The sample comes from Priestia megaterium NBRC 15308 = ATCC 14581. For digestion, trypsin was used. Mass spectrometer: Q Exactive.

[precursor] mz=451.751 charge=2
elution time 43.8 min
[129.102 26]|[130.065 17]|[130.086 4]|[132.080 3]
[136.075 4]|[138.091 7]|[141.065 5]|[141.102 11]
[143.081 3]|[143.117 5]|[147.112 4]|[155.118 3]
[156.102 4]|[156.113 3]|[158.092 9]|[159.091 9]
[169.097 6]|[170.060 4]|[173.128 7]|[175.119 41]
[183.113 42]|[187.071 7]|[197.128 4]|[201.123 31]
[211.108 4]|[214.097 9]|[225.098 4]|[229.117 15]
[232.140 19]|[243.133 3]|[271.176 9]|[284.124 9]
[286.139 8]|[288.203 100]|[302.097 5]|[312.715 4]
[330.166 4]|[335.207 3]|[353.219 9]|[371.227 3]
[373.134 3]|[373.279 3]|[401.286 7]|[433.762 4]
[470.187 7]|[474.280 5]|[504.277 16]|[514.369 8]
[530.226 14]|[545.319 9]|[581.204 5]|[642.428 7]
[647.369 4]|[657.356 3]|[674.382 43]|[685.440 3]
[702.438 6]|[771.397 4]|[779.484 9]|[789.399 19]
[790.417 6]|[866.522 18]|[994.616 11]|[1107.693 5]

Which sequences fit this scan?
IDGITDLR
Certainty: near certain, 99%

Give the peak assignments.
175.12 is y1 | 288.20 is y2 | 504.28 is y4 | 674.38 is y6 | 229.12 is b2 | 286.14 is b3 | 158.09 is y1-NH3 | 271.18 is y2-NH3 | 657.36 is y6-NH3 | 771.40 is y7-H2O | 211.11 is b2-H2O | 201.12 is a2 | 330.17 is internal ITD
Likely also present: EVPADADIKSHQLLLR (4+, m/z 452.00): 401.29 is y3 | 514.37 is y4 | 642.43 is y5 | 779.48 is y6 | 866.52 is y7 | 994.62 is y8 | 1107.69 is y9